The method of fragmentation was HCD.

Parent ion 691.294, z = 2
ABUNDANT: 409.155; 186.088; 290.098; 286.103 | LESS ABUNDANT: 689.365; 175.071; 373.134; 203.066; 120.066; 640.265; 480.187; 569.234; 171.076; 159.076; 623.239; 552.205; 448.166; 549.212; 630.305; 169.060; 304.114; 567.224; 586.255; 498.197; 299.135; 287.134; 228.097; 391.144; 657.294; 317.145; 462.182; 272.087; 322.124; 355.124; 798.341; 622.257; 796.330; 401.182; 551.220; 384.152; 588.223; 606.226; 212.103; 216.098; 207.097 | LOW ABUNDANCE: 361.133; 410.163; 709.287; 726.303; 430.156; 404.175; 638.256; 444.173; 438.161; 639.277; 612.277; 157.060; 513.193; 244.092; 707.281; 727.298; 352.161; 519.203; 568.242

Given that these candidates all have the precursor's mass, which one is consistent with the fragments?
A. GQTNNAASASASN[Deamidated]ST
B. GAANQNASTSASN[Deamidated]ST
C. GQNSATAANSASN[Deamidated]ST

It's A: GQTNNAASASASN[Deamidated]ST. b and y ions matched to peaks: 13 for A, 6 for B and 7 for C.

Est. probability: 99%
Assigned peaks:
120.07,y1
207.10,y2
322.12,y3
409.16,y4
480.19,y5
567.22,y6
638.26,y7
796.33,y9
186.09,b2
287.13,b3
401.18,b4
586.26,b6
657.29,b7
304.11,y3-18
391.14,y4-18
462.18,y5-18
549.21,y6-18
707.28,y8-18
169.06,b2-17
384.15,b4-17
498.20,b5-17
568.24,b6-18
569.23,b6-17
639.28,b7-18
640.27,b7-17
727.30,b8-17
798.34,b9-17
159.08,internal-AS
175.07,internal-SN[Deamidated]-28
203.07,internal-SN[Deamidated]
216.10,internal-TN
272.09,internal-SN[Deamidated]S-18
290.10,internal-SN[Deamidated]S
317.15,internal-ASAS
361.13,internal-SASN[Deamidated]